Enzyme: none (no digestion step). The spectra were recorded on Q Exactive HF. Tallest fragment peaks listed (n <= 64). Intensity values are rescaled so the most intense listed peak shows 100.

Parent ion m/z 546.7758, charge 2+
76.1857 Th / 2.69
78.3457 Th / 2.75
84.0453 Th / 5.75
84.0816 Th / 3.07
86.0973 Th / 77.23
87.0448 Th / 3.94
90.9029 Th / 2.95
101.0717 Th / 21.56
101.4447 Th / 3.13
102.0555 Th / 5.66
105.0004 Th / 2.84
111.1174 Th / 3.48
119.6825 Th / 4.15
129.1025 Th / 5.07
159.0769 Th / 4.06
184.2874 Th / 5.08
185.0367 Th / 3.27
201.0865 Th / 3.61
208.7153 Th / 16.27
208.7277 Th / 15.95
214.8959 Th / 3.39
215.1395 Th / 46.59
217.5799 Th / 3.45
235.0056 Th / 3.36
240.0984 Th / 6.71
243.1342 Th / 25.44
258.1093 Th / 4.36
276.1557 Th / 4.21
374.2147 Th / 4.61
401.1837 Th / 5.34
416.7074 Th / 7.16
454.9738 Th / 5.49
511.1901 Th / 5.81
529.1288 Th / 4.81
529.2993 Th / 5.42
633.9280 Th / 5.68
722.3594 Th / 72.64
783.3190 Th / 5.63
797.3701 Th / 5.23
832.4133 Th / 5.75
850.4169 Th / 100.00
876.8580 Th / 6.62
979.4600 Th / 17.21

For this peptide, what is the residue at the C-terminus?
A (alanine).

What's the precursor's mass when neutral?
A neutral mass of 1091.537 Da follows from (m/z − 1.00728) × 2.

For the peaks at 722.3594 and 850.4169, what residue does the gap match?
The two peaks differ by 128.0575; this matches glutamine (Q), residue mass 128.0586.

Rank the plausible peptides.
IEQSNFRQA
Confidence in the match: 99%

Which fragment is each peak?
374.2147 y(3); 722.3594 y(6); 850.4169 y(7); 979.4600 y(8); 243.1342 b(2); 201.0865 y(2)-NH3; 832.4133 y(7)-H2O; 416.7074 y(7)-H2O++; 215.1395 a(2); 240.0984 int. EQ-H2O; 258.1093 int. EQ; 84.0453 E-H2O immonium; 86.0973 L/I immonium; 101.0717 Q immonium; 102.0555 E immonium